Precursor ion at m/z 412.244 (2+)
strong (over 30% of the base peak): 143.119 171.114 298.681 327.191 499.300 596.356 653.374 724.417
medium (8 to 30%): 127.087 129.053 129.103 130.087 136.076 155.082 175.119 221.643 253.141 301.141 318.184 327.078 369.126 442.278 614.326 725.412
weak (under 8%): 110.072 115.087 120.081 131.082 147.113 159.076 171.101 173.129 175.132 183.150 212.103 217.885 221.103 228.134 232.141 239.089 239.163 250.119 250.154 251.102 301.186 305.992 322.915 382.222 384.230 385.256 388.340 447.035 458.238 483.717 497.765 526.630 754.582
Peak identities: 175.12 = y1, 232.14 = y2, 442.28 = y4, 221.64 = y4++, 499.30 = y5, 250.15 = y5++, 596.36 = y6, 298.68 = y6++, 653.37 = y7, 327.19 = y7++, 724.42 = y8, 171.11 = b2, 228.13 = b3, 143.12 = a2, 127.09 = internal GP-CO, 155.08 = internal GP, 212.10 = internal GPG
Top hit: VAGPGPIGR
Posterior probability: 0.99
Modified residues: none
Cleavages seen: 7 of 8
Protein: Neugrin (NGRN, Q9NPE2)
Residues: 27-35
Precursor neutral mass: 822.473 Da

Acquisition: The sample is from Homo sapiens. The peptide ions were fragmented by HCD.